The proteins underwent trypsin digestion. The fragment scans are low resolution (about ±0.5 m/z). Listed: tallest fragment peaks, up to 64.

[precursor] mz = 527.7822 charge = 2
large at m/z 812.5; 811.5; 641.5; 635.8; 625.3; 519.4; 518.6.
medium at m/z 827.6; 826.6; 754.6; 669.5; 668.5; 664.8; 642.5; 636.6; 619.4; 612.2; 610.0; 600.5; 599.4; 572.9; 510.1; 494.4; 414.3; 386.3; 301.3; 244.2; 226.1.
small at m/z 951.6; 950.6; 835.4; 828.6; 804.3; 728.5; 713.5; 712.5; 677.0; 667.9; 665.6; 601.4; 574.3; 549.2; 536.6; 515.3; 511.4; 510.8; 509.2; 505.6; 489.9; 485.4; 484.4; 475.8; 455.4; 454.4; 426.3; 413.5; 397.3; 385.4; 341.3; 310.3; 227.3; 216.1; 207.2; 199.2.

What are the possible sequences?
NEGIFALYK
Probability: 99%

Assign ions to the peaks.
[(216.1, "a2"), (226.1, "b2-H2O"), (244.2, "b2"), (301.3, "b3"), (310.3, "y2"), (397.3, "b4-NH3"), (414.3, "b4"), (494.4, "y4"), (518.6, "precursor-H2O++"), (641.5, "y5"), (642.5, "y5 isotope"), (728.5, "b7-NH3"), (754.6, "y6"), (811.5, "y7"), (812.5, "y7 isotope")]

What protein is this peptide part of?
Mitochondrial carnitine/acylcarnitine carrier protein (CGI_10023360, K1Q3V9), residues 255 to 263 (not unique: other genes encoding it, 2).

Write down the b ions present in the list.
b2, b3 and b4.

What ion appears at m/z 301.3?
Ion: b3. m/z: 301.3. Corresponds to the first 3 residues (NEG), charge 1+.